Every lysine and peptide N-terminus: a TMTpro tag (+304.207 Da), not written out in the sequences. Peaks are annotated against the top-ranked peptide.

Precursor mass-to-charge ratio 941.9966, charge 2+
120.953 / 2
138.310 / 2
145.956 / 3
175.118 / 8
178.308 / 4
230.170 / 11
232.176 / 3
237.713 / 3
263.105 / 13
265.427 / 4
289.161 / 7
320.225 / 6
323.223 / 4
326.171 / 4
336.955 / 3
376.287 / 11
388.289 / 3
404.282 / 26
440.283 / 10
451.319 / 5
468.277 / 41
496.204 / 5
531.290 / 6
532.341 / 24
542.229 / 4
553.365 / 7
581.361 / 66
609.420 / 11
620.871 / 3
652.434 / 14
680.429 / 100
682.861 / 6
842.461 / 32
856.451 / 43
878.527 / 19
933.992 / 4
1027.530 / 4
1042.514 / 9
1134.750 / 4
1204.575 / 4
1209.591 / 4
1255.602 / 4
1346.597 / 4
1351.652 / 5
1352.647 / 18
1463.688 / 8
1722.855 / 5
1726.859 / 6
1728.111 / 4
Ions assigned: 175.118 y1; 289.161 y2; 326.171 int. PVE; 376.287 a1; 404.282 b1; 496.204 int. PPDAD; 531.290 y4; 532.341 b2; 856.451 y7; 1027.530 b7; 1042.514 y9; 1351.652 y12
ID: VQPPDADPVEIENR (confident, 99%)
Modifications: only the fixed ones
Calculated monoisotopic mass: 1881.9757 Da
Precursor mass error: +1.6 ppm
Share of listed intensity explained: 25%
Bond coverage: 7 of 13
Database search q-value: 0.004
Organism: Mus musculus
Measured neutral mass: 1881.979 Da
Order not fixed by the main ion series: P3-D5, A6-D7, P8-E10, I11-E12

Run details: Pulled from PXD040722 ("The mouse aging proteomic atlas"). organism=Mus musculus. Recorded for this sample: strain: C57BL/6J; genotype: wild type; mixed in run: ages 6, 15, 24 and 30 months. Proteolysis was carried out with trypsin. Source instrument: Orbitrap Fusion Lumos.